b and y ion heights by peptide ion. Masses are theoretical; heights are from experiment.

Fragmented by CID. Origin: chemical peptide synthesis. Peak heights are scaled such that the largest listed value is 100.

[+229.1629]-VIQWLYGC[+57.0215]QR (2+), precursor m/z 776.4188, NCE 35
303.178 3 y(2)
329.239 61 b(1)
398.692 4 y(6) 2+
442.323 47 b(2)
463.208 5 y(3)
491.732 4 y(7) 2+
520.230 23 y(4)
570.381 64 b(3)
612.303 7 y(9) 2+
683.293 46 y(5)
756.461 70 b(4)
796.377 39 y(6)
869.545 70 b(5)
982.456 64 y(7)
1032.608 41 b(6)
1089.629 12 b(7)
1110.515 61 y(8)
1223.599 100 y(9)
1249.660 5 b(8)
1377.719 14 b(9)

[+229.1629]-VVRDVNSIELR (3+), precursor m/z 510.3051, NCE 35
175.119 11 y(1)
288.203 57 y(2)
292.708 3 b(3) 2+
329.239 3 b(1)
350.221 23 b(4) 2+
399.755 2 b(5) 2+
417.246 6 y(3)
428.307 4 b(2)
456.777 15 b(6) 2+
473.254 18 y(8) 2+
500.293 10 b(7) 2+
530.330 7 y(4)
556.835 13 b(8) 2+
584.408 1 b(3)
600.838 3 y(10) 2+
617.362 9 y(5)
621.356 100 b(9) 2+
677.898 19 b(10) 2+
731.405 5 y(6)
830.473 7 y(7)
945.500 1 y(8)

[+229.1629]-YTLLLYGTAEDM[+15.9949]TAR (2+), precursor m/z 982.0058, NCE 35
393.234 15 b(1)
494.281 38 b(2)
607.365 46 b(3)
609.266 8 y(5)
720.449 92 b(4)
833.533 100 b(5)
910.393 8 y(8)
967.415 15 y(9)
996.597 46 b(6)
1053.618 15 b(7)
1130.478 46 y(10)
1154.666 15 b(8)
1225.703 8 b(9)
1243.562 31 y(11)
1354.746 15 b(10)
1356.646 23 y(12)
1469.730 54 y(13)
1570.778 15 y(14)

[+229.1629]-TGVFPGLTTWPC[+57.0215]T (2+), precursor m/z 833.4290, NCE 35
280.096 2 y(2)
377.149 58 y(3)
487.308 6 b(3)
563.228 9 y(4)
634.376 23 b(4)
664.276 4 y(5)
731.429 2 b(5)
765.324 10 y(6)
788.450 4 b(6)
901.534 11 b(7)
1002.582 9 b(8)
1032.482 22 y(9)
1103.630 12 b(9)
1179.550 5 y(10)
1289.709 100 b(10)

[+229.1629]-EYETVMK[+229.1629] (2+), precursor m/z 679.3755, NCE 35
359.213 67 b(1)
376.276 59 y(1)
507.316 99 y(2)
522.276 41 b(2)
606.385 44 y(3)
651.319 100 b(3)
707.432 95 y(4)
752.366 51 b(4)
836.475 49 y(5)
851.435 65 b(5)
982.475 41 b(6)
999.538 92 y(6)

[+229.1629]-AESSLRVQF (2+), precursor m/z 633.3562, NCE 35
294.145 3 y(2)
301.207 15 b(1)
331.703 1 y(5) 2+
393.213 1 y(3)
430.250 40 b(2)
437.253 61 b(6) 2+
486.787 17 b(7) 2+
517.282 8 b(3)
549.314 6 y(4)
550.817 100 b(8) 2+
604.314 34 b(4)
662.398 6 y(5)
717.398 22 b(5)
749.430 7 y(6)
836.462 51 y(7)
873.499 5 b(6)
965.505 27 y(8)
972.568 3 b(7)
1100.626 2 b(8)

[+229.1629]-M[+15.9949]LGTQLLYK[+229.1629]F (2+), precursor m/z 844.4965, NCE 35
523.344 7 y(2)
648.359 14 b(4)
686.407 14 y(3)
761.957 100 b(9) 2+
799.492 14 y(4)
912.576 7 y(5)
1198.703 14 y(8)
1311.787 7 y(9)